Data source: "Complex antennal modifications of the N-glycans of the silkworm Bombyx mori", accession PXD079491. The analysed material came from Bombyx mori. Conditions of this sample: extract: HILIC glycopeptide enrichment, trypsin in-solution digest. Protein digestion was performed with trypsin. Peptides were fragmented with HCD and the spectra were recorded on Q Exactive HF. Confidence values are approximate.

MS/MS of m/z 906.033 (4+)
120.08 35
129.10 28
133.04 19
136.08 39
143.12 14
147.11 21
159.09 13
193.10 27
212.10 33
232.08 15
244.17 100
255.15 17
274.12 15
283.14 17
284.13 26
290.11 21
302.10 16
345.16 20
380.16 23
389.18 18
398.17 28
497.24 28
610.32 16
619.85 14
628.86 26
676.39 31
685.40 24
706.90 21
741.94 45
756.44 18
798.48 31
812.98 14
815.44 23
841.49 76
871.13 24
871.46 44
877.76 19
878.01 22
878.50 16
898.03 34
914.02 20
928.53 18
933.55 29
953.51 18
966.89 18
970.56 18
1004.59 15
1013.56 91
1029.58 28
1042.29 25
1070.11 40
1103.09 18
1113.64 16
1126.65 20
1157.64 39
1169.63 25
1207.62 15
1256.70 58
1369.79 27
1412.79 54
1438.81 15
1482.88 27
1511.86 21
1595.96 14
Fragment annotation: 129.10 (y1-H2O); 133.04 (imm C(cam)); 136.08 (imm Y); 147.11 (y1); 212.10 (b3); 232.08 (internal C(cam)A); 244.17 (y2); 255.15 (a4); 274.12 (internal LC(cam)); 283.14 (b4); 284.13 (internal PAD); 345.16 (internal LC(cam)A); 380.16 (b5-H2O); 398.17 (b5); 497.24 (b6); 610.32 (b7); 619.85 (b12-H2O²⁺); 628.86 (b12²⁺); 676.39 (b13-H2O²⁺); 685.40 (b13²⁺); 706.90 (y13²⁺); 741.94 (b14²⁺); 756.44 (y14²⁺); 798.48 (b15²⁺); 812.98 (y15²⁺); 815.44 (y7); 841.49 (y16²⁺); 878.50 (b16²⁺); 898.03 (y17²⁺); 914.02 (b17²⁺); 928.53 (y8); 933.55 (y18²⁺); 966.89 (y26³⁺); 970.56 (b18²⁺); 1004.59 (y27³⁺); 1013.56 (y19²⁺); 1029.58 (y9); 1042.29 (y28³⁺); 1070.11 (y20²⁺); 1113.64 (y30³⁺); 1126.65 (y21²⁺); 1157.64 (y10); 1256.70 (b12); 1369.79 (b13); 1412.79 (y13); 1482.88 (b14); 1511.86 (y14); 1595.96 (b15)
Suggested sequence: GGPADVILYRLTLLLC(cam)ALGLVGVVQTIYSHAIPK [very strong]
Matched intensity: 80%
Backbone bonds with an ion: 22 of 33
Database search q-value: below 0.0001
Source protein: Uncharacterized protein (101744608, A0A8R1WJX9)
Taxon: Bombyx mori